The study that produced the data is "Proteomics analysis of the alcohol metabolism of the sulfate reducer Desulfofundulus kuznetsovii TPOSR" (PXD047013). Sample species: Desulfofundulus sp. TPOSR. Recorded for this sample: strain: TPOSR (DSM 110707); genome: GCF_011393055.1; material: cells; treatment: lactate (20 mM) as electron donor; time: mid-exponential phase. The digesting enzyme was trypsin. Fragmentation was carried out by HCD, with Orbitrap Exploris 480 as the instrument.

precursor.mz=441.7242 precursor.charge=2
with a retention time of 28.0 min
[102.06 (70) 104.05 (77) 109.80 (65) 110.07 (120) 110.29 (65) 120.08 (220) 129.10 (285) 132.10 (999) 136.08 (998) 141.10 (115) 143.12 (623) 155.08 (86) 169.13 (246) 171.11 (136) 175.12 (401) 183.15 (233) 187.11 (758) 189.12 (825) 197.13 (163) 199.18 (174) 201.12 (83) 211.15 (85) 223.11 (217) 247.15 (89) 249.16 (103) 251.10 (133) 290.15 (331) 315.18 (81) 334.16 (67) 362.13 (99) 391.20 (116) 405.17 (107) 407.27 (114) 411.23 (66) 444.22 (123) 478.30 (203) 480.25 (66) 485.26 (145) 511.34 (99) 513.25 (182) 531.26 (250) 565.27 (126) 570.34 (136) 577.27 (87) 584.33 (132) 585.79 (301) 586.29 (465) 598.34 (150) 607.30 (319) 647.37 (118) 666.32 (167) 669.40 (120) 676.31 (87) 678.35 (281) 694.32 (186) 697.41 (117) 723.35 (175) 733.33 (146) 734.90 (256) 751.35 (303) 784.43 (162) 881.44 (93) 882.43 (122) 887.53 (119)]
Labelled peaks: 132.10 is y1 +L | 189.12 is y2 +G | 315.18 is b2 +KW | 444.22 is b3 +E | 531.26 is b4 +S | 694.32 is b5 +Y | 751.35 is b6 +G | 171.11 is y2-18 | 513.25 is b4-18 | 676.31 is b5-18 | 733.33 is b6-18 | 723.35 is a6 | 102.06 is imm E | 136.08 is imm Y
Ranked matches:
1) KWESYGL	confident
Error: +6.3 ppm
Backbone bonds with an ion: 5 of 6
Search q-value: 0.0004
From protein: 4-hydroxy-3-polyprenylbenzoate decarboxylase (SAMN02745219_02523, A0A1M6J693)
Location: 472-478
Measured neutral mass: 881.434 Da
Stretches of unproven order: K1-W2